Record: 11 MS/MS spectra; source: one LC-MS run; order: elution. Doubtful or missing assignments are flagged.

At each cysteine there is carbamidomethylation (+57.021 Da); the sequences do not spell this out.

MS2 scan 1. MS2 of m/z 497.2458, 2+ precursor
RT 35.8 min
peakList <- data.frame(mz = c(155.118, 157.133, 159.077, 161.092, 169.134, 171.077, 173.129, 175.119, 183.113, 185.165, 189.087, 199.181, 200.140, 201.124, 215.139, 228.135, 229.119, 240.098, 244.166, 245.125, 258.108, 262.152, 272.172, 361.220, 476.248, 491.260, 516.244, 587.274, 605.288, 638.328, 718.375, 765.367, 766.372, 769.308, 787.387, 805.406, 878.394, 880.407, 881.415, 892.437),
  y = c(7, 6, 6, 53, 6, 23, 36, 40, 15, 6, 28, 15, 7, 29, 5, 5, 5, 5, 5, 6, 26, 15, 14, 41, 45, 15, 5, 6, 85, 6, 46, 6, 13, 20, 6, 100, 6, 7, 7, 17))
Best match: TSSLEDVSR
Posterior probability: 99%
Mods: none | Monoisotopic mass: 992.4775 Da | Precursor mass error: -0.4 ppm | Matched intensity: 77% | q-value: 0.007 | Observed mass: 992.477 Da
Matched peaks:
161.092: a2
171.077: b2-H2O
173.129: int(SL-CO)
175.119: y1
183.113: int(SL-H2O)
189.087: b2
201.124: int(SL)
245.125: y2-NH3
258.108: b3-H2O
262.152: y2
361.220: y3
476.248: y4
587.274: y5-H2O
605.288: y5
718.375: y6
805.406: y7
892.437: y8

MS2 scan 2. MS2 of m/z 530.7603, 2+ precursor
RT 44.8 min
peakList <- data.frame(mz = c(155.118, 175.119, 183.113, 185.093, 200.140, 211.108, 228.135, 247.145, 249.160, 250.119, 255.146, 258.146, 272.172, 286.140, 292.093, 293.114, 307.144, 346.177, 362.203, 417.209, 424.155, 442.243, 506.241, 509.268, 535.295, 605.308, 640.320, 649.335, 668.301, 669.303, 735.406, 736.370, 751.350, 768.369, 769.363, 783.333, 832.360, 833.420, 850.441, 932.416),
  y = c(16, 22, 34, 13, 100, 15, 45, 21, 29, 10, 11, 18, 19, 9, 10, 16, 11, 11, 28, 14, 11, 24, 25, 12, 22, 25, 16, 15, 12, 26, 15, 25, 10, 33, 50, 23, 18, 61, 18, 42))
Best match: no confident match
Observed mass: 1059.506 Da

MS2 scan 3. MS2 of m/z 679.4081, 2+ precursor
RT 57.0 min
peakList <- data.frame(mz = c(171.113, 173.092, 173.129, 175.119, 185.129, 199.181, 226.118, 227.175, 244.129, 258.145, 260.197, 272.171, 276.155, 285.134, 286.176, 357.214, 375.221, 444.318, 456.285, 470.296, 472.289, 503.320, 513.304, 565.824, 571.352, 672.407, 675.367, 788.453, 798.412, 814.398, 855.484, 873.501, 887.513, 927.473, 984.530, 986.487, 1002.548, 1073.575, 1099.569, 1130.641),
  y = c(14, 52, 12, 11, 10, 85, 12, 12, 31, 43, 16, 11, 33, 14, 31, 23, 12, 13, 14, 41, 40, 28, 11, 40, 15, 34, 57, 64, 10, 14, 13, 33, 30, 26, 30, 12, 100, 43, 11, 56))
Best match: LIKDVLGDKVEK isolated at M+1
Posterior probability: 99%
Mods: none | Monoisotopic mass: 1355.8024 Da | Matched intensity: 62% | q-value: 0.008 | Observed mass: 1356.802 Da (M+1 peak)
Matched peaks:
171.113: int(LG)
199.181: a2
227.175: b2
244.129: int(KD)
258.145: y2-H2O
276.155: y2
357.214: y3-H2O
375.221: y3
456.285: int(IKDV)
470.296: b4
503.320: y4
565.824: y10^2+
675.367: y6
788.453: y7
887.513: y8
984.530: y9-H2O
1002.548: y9
1130.641: y10

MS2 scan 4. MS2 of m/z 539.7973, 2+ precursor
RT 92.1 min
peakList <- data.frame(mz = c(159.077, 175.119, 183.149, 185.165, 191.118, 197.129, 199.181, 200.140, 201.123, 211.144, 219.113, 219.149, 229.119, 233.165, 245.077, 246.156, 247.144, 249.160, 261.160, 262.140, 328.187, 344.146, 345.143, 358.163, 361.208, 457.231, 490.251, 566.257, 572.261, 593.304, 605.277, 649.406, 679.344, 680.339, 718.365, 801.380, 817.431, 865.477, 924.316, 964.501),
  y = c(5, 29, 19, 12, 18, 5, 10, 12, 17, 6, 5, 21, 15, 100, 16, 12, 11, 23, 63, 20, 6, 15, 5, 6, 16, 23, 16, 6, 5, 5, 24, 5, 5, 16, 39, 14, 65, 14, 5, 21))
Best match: IFVIDEVDK isolated at M+1
Posterior probability: 99%
Mods: none | Monoisotopic mass: 1076.5754 Da | Matched intensity: 68% | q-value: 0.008 | Observed mass: 1077.580 Da (M+1 peak)
Matched peaks:
201.123: int(ID-CO)
219.149: int(FV-CO)
229.119: int(ID)
233.165: a2
245.077: int(DE)
247.144: int(FV)
261.160: b2
262.140: y2
328.187: int(VID)
344.146: int(DEV)
358.163: int(IDE)
361.208: y3
457.231: int(VIDE)
490.251: y4
605.277: y5
718.365: y6
817.431: y7
964.501: y8

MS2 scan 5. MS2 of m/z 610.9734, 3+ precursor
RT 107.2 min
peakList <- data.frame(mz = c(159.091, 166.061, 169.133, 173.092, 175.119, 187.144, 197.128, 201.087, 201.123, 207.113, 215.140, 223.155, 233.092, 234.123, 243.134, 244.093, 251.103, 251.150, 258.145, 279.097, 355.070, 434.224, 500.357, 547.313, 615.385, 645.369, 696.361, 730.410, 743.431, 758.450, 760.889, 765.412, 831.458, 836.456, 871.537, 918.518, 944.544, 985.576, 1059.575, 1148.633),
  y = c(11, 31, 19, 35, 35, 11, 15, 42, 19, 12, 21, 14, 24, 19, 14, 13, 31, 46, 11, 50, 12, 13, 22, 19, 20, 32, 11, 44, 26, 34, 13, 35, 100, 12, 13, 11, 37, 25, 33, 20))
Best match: none found
Observed mass: 1829.898 Da

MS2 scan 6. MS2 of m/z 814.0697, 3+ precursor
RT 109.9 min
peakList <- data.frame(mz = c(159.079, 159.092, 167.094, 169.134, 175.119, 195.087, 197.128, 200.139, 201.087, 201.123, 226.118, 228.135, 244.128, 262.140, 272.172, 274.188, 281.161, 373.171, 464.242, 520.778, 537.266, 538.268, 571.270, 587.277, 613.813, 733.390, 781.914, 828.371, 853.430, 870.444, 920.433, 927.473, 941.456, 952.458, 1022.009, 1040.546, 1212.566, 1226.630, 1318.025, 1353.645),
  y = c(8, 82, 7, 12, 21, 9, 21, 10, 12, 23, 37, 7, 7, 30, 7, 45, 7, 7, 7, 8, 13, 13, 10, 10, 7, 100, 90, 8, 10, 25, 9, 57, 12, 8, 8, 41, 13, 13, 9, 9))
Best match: AGPMNKGDGIAEAWLGHPVFQDK isolated at M+2
Posterior probability: 99%
Mods: none | Monoisotopic mass: 2437.1849 Da | Matched intensity: 67% | Observed mass: 2439.187 Da (M+2 peak)
Matched peaks:
159.092: immonium W
167.094: int(GH-CO)
169.134: int(PV-CO)
195.087: int(GH)
197.128: int(PV)
201.087: int(AE)
226.118: b3
244.128: y2-H2O
262.140: y2
373.171: y3-NH3
464.242: y8^2+
520.778: y9^2+
537.266: y4
538.268: y4 13C
571.270: b12^2+
613.813: y10^2+
733.390: y6
828.371: b9
853.430: y7-NH3
870.444: y7
927.473: y8
941.456: b10
1040.546: y9
1212.566: b13
1226.630: y10

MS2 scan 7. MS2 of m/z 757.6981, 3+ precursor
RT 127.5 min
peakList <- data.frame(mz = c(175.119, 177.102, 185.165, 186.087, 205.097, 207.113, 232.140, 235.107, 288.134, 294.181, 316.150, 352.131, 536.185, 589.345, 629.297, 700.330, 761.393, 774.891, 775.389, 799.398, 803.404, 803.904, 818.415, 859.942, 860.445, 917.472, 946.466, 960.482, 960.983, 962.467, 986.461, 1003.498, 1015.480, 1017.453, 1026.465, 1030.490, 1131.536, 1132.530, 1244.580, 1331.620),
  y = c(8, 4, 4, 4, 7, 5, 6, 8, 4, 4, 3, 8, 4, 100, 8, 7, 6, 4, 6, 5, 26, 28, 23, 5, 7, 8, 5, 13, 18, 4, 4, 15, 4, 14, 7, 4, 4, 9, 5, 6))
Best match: none found
Observed mass: 2270.072 Da

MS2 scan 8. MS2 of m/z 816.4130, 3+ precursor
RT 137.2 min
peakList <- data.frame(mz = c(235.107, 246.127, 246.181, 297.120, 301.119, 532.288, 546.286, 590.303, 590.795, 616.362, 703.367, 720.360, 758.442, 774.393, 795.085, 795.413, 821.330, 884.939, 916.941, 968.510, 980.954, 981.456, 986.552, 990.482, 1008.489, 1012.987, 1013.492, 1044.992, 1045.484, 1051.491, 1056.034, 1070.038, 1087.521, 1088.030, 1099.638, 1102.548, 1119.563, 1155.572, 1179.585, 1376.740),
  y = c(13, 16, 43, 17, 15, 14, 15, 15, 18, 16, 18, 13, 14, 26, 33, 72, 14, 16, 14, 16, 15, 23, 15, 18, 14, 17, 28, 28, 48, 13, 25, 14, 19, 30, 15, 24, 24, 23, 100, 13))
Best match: M(ox)RLTQGAFSFLPDLTDEQIVK + a sodium ion in place of a proton (+21.982 Da) (site open)
Posterior probability: 40%
Next best: none of these, 60%
Observed mass: 2446.217 Da
Matched peaks:
246.181: y2
590.303: y10^2+
616.362: y5
703.367: b6
720.360: y12^2+
774.393: b7
795.085: parent-CH4SO^3+
795.413: parent-CH4SO^3+ 13C
980.954: b17^2+
981.456: b17^2+ 13C
990.482: b9-H2O
1008.489: b9
1044.992: b18^2+
1155.572: b10
1179.585: y10

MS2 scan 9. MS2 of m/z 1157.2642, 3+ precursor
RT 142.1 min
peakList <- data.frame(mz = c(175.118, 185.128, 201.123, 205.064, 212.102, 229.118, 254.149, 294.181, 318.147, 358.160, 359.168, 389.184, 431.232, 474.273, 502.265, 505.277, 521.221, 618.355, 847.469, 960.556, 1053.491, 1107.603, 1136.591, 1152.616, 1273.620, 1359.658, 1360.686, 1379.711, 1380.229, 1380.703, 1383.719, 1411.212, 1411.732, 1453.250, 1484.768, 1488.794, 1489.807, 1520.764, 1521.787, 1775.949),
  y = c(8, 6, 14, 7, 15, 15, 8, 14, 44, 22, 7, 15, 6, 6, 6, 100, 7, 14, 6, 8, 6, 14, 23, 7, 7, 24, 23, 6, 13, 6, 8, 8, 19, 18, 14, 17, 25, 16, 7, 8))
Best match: LAMIAFGGM(ox)MQHYLLTGKGPVQ(deam)FITQIPNFK isolated at M+1
Posterior probability: 80%
Next best: none of these, 20%
Observed mass: 3468.771 Da (M+1 peak)
Matched peaks:
185.128: b2
254.149: int(GPV)
294.181: y2
359.168: int(PNF)
505.277: y4
618.355: y5
847.469: y7
960.556: y8
1107.603: y9
1411.732: y25^2+
1489.807: y13
1520.764: y27^2+
1775.949: y16

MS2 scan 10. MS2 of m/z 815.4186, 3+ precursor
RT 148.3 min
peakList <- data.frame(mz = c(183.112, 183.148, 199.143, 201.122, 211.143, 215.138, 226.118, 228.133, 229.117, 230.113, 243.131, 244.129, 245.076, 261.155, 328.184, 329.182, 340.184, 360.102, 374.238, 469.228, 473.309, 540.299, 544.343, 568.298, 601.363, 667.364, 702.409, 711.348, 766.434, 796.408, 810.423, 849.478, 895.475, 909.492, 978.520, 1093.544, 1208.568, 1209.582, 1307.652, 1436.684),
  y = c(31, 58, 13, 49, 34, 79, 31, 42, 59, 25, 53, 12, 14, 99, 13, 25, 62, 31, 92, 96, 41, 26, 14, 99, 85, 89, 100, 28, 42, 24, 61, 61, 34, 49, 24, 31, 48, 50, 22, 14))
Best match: none found
Observed mass: 2443.234 Da

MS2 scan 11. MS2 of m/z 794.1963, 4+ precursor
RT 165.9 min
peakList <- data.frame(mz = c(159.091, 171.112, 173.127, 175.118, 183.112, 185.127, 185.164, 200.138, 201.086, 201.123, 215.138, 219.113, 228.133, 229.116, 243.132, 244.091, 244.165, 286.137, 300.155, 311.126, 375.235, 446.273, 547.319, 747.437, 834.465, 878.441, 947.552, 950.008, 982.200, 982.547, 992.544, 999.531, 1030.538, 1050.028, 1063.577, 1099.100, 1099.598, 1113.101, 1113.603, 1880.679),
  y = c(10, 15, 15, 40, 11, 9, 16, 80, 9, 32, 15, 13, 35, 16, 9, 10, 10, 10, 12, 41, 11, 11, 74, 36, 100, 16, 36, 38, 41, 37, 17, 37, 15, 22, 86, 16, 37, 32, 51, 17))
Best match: QLDIERPTYTNLNRLVAQVISSLTASLR isolated at M+2
Posterior probability: 90%
Mods: none | Monoisotopic mass: 3170.7412 Da | Matched intensity: 65% | Observed mass: 3172.756 Da (M+2 peak)
Matched peaks:
171.112: int(VA)
173.127: int(IS-CO)
175.118: y1
183.112: int(IS-H2O)
200.138: int(NL-CO)
201.123: int(IS)
215.138: int(LT)
228.133: int(NL)
229.116: int(LD)
243.132: int(IE)
375.235: y3
446.273: y4
547.319: y5
747.437: y7
834.465: y8
947.552: y9
999.531: b17^2+
1063.577: b18^2+
1113.101: b19^2+
1113.603: b19^2+ 13C

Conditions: Proteolytic enzyme: trypsin. The peptides were measured on Q Exactive.